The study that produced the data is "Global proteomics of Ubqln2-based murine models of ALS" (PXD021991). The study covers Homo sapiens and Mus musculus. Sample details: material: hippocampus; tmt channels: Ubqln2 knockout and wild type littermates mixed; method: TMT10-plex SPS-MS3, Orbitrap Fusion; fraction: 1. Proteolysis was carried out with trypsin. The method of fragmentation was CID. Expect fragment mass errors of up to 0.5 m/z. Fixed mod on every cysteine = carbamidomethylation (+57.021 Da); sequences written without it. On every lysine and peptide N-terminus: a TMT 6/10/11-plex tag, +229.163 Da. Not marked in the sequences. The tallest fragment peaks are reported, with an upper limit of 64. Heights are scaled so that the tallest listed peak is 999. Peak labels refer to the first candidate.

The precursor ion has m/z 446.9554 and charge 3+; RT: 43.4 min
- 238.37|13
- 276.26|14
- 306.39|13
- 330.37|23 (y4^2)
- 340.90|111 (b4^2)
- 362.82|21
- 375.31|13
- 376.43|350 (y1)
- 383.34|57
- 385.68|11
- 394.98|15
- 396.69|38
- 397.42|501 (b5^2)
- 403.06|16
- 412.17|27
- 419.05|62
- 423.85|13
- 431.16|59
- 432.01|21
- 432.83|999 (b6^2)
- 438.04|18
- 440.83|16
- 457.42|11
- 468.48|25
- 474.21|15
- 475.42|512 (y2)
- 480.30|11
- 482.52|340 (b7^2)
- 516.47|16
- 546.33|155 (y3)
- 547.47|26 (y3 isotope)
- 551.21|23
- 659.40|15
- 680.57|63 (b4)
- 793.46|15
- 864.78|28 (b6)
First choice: HLAELAVK
Probability: 99%
PTMs: only the fixed ones
Chemical formula: C56[13C]8H109N13[15N]2O15
Calculated mass: 1337.8437 Da
Error: +0.5 ppm
Explained intensity: 85%
Cleavages seen: 4 of 7
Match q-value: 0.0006
Protein match: Protein shisa-9 (Shisa9, Q9CZN4)
Position in protein: 312-319
Organism: Mus musculus